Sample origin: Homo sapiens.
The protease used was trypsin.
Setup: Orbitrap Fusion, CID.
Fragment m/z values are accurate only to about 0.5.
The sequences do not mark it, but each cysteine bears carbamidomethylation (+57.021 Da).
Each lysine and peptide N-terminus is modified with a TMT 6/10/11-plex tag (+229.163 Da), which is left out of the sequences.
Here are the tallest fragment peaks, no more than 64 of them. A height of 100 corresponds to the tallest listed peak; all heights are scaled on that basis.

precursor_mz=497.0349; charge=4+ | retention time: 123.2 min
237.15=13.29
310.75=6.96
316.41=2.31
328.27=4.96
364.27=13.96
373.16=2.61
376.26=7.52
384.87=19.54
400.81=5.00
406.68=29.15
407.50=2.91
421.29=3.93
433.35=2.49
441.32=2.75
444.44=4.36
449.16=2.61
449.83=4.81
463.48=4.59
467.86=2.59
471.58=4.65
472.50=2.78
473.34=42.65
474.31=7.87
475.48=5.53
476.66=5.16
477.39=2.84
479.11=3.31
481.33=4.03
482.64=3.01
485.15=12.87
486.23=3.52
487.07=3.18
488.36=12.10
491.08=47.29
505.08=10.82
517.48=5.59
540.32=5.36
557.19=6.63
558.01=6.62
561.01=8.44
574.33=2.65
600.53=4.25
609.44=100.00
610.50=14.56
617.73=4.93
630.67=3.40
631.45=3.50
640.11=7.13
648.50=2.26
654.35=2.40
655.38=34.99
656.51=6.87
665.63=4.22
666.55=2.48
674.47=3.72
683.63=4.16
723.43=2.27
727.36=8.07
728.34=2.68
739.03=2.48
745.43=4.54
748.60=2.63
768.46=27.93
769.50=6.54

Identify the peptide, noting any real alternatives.
GPGVDLPSVNLSM(+15.99)PK
Est. probability: 99%

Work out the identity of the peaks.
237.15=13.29 [y2++]
310.75=6.96 [n/a]
316.41=2.31 [n/a]
328.27=4.96 [n/a]
364.27=13.96 [n/a]
373.16=2.61 [n/a]
376.26=7.52 [y1+]
384.87=19.54 [b6++]
400.81=5.00 [n/a]
406.68=29.15 [n/a]
407.50=2.91 [n/a]
421.29=3.93 [n/a]
433.35=2.49 [n/a]
441.32=2.75 [b3+]
444.44=4.36 [n/a]
449.16=2.61 [n/a]
449.83=4.81 [n/a]
463.48=4.59 [n/a]
467.86=2.59 [n/a]
471.58=4.65 [n/a]
472.50=2.78 [n/a]
473.34=42.65 [y2+]
474.31=7.87 [y2+ M+1]
475.48=5.53 [n/a]
476.66=5.16 [n/a]
477.39=2.84 [n/a]
479.11=3.31 [n/a]
481.33=4.03 [n/a]
482.64=3.01 [n/a]
485.15=12.87 [n/a]
486.23=3.52 [n/a]
487.07=3.18 [n/a]
488.36=12.10 [n/a]
491.08=47.29 [n/a]
505.08=10.82 [n/a]
517.48=5.59 [n/a]
540.32=5.36 [b4+]
557.19=6.63 [n/a]
558.01=6.62 [n/a]
561.01=8.44 [y8++]
574.33=2.65 [n/a]
600.53=4.25 [n/a]
609.44=100.00 [y9++]
610.50=14.56 [n/a]
617.73=4.93 [n/a]
630.67=3.40 [n/a]
631.45=3.50 [n/a]
640.11=7.13 [n/a]
648.50=2.26 [n/a]
654.35=2.40 [n/a]
655.38=34.99 [b5+]
656.51=6.87 [b5+ M+1]
665.63=4.22 [n/a]
666.55=2.48 [n/a]
674.47=3.72 [n/a]
683.63=4.16 [n/a]
723.43=2.27 [n/a]
727.36=8.07 [n/a]
728.34=2.68 [n/a]
739.03=2.48 [n/a]
745.43=4.54 [n/a]
748.60=2.63 [n/a]
768.46=27.93 [b6+]
769.50=6.54 [b6+ M+1]